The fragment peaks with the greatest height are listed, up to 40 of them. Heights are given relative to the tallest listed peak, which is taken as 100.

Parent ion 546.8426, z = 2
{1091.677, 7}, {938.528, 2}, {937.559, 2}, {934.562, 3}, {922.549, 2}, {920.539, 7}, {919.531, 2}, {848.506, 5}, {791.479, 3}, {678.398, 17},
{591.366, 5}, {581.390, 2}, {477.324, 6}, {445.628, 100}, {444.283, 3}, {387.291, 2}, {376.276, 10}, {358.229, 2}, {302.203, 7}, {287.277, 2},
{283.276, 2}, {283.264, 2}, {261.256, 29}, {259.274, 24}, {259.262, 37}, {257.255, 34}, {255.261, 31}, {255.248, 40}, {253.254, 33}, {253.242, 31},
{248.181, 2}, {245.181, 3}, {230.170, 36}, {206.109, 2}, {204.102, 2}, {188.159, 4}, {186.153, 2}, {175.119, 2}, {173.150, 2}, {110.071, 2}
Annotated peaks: 376.276 y1 +K(tmt) | 591.366 y4 +ASG | 678.398 y5 +S | 387.291 a2 | 230.170 intact tag
Ranking:
1. K(tmt)GSASGK(tmt) [low]
2. (tmt)-KGSASGK(tmt) [very low]
Observed mass: 1091.671 Da

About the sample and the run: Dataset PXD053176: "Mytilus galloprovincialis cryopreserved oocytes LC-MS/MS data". Origin (species): Mytilus galloprovincialis. Recorded for this sample: material: oocytes; multiplexed conditions: seawater control, DMSO 1.5 M, ethylene glycol 1.5 M, each cryoprotectant with flash freezing or monitored slow freezing; fraction: 5. Digestion protease: trypsin. Recorded on LTQ Orbitrap Elite.